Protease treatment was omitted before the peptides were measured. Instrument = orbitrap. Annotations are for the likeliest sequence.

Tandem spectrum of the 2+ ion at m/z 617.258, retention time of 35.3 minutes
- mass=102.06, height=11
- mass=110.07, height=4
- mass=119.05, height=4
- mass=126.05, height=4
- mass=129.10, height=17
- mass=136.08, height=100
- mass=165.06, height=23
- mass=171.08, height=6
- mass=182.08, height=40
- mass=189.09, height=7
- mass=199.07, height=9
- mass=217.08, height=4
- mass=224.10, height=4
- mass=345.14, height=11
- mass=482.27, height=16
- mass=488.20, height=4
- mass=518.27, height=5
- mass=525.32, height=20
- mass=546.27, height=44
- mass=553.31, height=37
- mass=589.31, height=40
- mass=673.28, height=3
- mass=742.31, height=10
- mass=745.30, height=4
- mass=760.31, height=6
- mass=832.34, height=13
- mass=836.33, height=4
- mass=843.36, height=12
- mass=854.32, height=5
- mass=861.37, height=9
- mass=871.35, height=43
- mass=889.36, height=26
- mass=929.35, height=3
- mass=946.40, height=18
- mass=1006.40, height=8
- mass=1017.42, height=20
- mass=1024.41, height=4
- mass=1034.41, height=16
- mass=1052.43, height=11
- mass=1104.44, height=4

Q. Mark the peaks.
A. {"102.06": "a1", "136.08": "imm. Y", "182.08": "y1", "189.09": "a2", "199.07": "b2-H2O", "217.08": "b2", "345.14": "y2", "488.20": "int. SRDE", "742.31": "b7-H2O", "745.30": "y5", "760.31": "b7", "832.34": "y6", "871.35": "b8-H2O", "889.36": "b8", "929.35": "y7-NH3", "946.40": "y7", "1017.42": "y8", "1034.41": "b9-H2O", "1052.43": "b9", "1104.44": "y9"}

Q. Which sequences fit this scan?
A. ESANSRDEYY (99%)

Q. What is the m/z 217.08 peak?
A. The peak at m/z 217.08 belongs to b2, i.e. the first 2 residues (ES), charge 1+.

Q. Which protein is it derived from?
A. CREB-binding protein (CREBBP, Q92793), residues 642 to 651.

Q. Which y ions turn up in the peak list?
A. y1, y2, y5, y6, y7, y8 and y9.

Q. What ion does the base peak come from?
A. The identity of the m/z 136.08 peak is imm. Y: the immonium ion of tyrosine.